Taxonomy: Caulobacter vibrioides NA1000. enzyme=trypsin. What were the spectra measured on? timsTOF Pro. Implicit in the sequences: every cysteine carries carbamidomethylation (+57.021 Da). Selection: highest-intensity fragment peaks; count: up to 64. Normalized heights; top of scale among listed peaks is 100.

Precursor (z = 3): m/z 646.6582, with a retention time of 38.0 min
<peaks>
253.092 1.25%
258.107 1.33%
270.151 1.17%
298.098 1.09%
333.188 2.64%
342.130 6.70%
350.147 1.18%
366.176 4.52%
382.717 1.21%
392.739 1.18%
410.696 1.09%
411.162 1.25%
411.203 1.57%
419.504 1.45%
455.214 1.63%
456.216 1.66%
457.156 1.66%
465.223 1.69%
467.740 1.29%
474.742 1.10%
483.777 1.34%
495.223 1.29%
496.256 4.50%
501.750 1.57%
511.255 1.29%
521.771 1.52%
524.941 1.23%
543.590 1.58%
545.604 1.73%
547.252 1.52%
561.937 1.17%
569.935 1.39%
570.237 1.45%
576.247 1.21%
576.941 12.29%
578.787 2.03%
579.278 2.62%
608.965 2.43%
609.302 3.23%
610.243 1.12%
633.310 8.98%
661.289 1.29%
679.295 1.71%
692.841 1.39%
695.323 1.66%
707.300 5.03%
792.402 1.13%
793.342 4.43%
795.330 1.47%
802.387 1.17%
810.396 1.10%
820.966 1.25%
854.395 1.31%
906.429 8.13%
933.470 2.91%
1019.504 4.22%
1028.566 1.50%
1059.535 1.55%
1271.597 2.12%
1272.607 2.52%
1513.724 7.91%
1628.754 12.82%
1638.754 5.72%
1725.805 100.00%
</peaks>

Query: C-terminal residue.
Arginine [R].

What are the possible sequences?
IVPDEIDHLLCHYSAR, 99%

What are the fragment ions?
333.188 y3, 496.256 y4, 633.310 y5, 793.342 y6, 906.429 y7, 1019.504 y8, 578.787 y9²⁺, 1271.597 y10, 692.841 y11²⁺, 1513.724 y12, 1628.754 y13, 543.590 y13³⁺, 1725.805 y14, 608.965 y15³⁺, 501.750 y8-NH3²⁺, 854.395 y14-H2O²⁺, 253.092 DH internal, 298.098 CH internal, 342.130 PDE internal, 366.176 IDH internal, 455.214 PDEI internal, 495.223 EIDH internal, 570.237 PDEID internal, 707.300 PDEIDH internal, 609.302 y15³⁺ iso1, 1272.607 y10 iso1